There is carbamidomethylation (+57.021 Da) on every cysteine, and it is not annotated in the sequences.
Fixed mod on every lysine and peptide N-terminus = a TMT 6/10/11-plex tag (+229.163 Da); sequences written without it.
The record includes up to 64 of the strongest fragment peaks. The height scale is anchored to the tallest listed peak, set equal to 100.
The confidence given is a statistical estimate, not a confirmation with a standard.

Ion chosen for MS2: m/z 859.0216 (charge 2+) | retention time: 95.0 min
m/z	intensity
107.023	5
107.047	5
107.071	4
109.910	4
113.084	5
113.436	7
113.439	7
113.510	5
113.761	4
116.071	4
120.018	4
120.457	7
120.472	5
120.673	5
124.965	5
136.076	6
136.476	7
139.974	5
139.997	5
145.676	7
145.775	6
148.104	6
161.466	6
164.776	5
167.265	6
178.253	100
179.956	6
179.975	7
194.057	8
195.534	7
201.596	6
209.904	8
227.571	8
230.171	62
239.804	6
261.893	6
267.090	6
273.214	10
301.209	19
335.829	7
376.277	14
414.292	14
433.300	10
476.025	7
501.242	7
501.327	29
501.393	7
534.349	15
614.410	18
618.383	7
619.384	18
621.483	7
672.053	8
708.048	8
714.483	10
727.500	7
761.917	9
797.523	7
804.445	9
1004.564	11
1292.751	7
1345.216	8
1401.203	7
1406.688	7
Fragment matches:
230.171 tag ion
501.327 b(3)
301.209 b(1)
614.410 b(4)
414.292 b(2)
376.277 y(1)
1004.564 y(8)
433.300 y(2)
273.214 a(1)
804.445 y(6)
618.383 y(4)
Possible peptides:
1. ALSLVTVADGQGK - very high
Monoisotopic mass: 1716.0187 Da; Matched intensity: 31%; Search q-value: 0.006; Protein match: Uncharacterized protein (Dhaf_2896, B8FYJ6); Observed mass: 1716.029 Da; Order not fixed by the main ion series: T6-V7, A8-D9, G10-Q11

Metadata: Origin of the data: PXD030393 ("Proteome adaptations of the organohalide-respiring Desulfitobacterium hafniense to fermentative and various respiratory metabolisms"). The analysed material came from Desulfitobacterium hafniense DCB-2. The sample: strain: DCB-2; material: cells; extract: OFF-Gel peptide fraction; fraction: 06. Protease for the digest: trypsin. Spectra were acquired by HCD fragmentation; the instrument was Orbitrap Fusion Lumos.